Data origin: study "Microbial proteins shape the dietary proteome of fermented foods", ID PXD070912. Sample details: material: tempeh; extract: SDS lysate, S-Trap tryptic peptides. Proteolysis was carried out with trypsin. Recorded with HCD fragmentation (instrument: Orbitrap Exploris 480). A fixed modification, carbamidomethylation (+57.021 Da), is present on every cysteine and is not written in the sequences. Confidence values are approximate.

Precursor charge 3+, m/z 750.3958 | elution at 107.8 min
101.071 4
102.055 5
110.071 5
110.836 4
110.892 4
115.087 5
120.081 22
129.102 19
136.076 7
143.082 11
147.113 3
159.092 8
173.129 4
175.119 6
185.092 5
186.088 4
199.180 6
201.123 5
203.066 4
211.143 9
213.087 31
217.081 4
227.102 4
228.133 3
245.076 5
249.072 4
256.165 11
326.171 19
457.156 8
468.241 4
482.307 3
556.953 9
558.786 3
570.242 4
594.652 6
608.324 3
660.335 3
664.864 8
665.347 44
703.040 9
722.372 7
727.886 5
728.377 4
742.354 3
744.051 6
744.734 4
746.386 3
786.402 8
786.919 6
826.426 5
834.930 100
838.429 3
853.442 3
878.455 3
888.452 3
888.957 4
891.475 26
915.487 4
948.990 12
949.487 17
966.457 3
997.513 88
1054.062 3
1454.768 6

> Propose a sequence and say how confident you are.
{"AALPDLPQDLVSEMMRPPLR": "99%"}

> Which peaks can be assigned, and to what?
101.071: imm Q, 102.055: imm E, 115.087: a(2), 143.082: b(2), 175.119: y(1), 185.092: int(PD-CO), 211.143: int(LP), 213.087: int(PD), 217.081: int(SE), 256.165: b(3), 326.171: int(LPD), 468.241: b(5), 482.307: y(4), 558.786: y(9)++, 608.324: y(10)++, 664.864: y(11)++, 665.347: y(17)+++, 703.040: y(18)+++, 722.372: y(12)++, 744.734: precursor-NH3+++, 786.402: y(13)++, 826.426: y(14)-NH3++, 834.930: y(14)++, 891.475: y(15)++, 948.990: y(16)++, 949.487: y(16)++ isotope, 997.513: y(17)++, 1054.062: y(18)++